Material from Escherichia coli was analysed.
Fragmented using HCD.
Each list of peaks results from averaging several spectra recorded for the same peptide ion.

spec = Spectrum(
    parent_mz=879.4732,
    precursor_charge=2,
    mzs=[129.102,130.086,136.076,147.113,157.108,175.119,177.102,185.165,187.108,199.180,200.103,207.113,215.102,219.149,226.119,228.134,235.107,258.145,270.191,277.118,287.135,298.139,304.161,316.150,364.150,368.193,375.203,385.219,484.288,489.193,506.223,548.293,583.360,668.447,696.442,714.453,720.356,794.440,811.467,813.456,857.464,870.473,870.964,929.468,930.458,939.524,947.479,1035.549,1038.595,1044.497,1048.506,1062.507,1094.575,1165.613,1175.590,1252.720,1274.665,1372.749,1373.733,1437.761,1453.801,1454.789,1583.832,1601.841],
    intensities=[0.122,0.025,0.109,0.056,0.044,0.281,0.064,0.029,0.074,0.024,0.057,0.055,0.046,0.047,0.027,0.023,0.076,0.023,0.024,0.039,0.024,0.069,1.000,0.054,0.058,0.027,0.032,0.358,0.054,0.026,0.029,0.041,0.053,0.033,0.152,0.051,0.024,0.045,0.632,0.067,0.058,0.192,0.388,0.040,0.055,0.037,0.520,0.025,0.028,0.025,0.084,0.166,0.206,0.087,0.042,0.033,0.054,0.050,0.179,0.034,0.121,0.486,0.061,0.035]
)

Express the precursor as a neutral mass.
Neutral mass: 1756.932 Da; formula: (m/z − 1.00728) × 2.

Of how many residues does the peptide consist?
It has 15 residues.

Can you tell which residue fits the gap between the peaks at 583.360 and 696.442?
The residue matching the gap of 113.082 is leucine or isoleucine (L/I), residue mass 113.084.

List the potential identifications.
RIDVVIN[+0.9840]QVTISDER (99%)

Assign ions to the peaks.
157.108  y1-H2O
175.119  y1
187.108  internal DV-CO
215.102  internal DV
228.134  internal QV
270.191  b2
287.135  y2-NH3
298.139  internal ISD-H2O
304.161  y2
316.150  internal ISD
368.193  b3-NH3
385.219  b3
484.288  b4
489.193  y4-NH3
506.223  y4
583.360  b5
668.447  a6
696.442  b6
720.356  y6
794.440  b7-NH3
811.467  b7
870.473  precursor-H2O²⁺
870.964  precursor-NH3²⁺
929.468  y8-H2O
930.458  y8-NH3
939.524  b8
947.479  y8
1038.595  b9
1044.497  y9-H2O
1062.507  y9
1175.590  y10
1252.720  b11
1274.665  y11
1373.733  y12
1437.761  b13-NH3
1454.789  b13
1583.832  b14
1601.841  y14

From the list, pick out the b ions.
b2, b3, b4, b5, b6, b7, b8, b9, b11, b13 and b14.

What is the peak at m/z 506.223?
Peak m/z 506.223 -> y4: the last 4 residues (SDER), charge 1+.